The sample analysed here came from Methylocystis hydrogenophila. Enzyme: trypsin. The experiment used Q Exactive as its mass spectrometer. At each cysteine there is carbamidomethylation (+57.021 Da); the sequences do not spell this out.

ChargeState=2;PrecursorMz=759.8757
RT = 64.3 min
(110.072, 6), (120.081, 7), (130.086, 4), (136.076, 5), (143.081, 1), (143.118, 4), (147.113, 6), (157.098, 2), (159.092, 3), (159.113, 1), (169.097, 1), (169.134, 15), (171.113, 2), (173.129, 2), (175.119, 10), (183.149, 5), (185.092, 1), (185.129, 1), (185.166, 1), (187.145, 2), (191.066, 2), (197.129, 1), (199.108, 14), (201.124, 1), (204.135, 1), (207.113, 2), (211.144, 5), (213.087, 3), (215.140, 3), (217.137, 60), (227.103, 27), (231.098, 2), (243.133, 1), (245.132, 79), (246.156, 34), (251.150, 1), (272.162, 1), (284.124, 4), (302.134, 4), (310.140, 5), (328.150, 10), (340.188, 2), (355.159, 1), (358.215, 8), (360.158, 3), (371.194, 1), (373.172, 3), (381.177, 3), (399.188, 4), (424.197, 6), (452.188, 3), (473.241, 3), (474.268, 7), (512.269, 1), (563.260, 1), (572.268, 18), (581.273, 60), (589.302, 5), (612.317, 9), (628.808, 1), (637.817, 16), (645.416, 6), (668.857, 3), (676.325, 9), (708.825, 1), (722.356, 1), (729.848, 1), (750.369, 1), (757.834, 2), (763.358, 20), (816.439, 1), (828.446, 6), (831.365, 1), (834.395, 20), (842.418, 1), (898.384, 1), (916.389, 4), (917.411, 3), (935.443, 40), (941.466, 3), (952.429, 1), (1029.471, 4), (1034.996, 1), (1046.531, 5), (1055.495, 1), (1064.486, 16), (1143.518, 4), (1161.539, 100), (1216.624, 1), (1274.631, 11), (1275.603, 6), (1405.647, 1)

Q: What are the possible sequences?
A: IMLPETASSDLDAR
ID confidence: 99%
Alternatives: -

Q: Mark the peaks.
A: y_1 (175.12) | y_2 (246.16) | y_4 (474.27) | y_6 (676.33) | y_7 (763.36) | y_8 (834.40) | y_9 (935.44) | y_10 (1064.49) | y_11 (1161.54) | y_11^2 (581.27) | y_12 (1274.63) | y_12^2 (637.82) | b_2 (245.13) | b_3 (358.22) | y_5-NH3 (572.27) | y_11-H2O (1143.52) | y_12-H2O^2 (628.81) | a_2 (217.14) | LP-CO internal (183.15) | PE-CO internal (199.11) | LP internal (211.14) | ET-H2O internal (213.09) | PE internal (227.10) | ET internal (231.10) | ETA-H2O internal (284.12) | ETA internal (302.13) | PET-H2O internal (310.14) | PET internal (328.15) | LPE internal (340.19) | PETA internal (399.19)

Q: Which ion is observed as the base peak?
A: The peak at m/z 1161.539 is y_11: the last 11 residues (PETASSDLDAR), charge 1+.

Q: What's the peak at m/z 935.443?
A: m/z 935.443 is assigned as y_9, that is, the last 9 residues (TASSDLDAR), charge 1+.

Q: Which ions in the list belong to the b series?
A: b2 and b3.

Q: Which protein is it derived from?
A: J domain-containing protein (F7D13_11130, A0ABX6EKF7, Methylocystis rosea), residues 302 to 315; the same sequence is also encoded elsewhere (other genes: 1).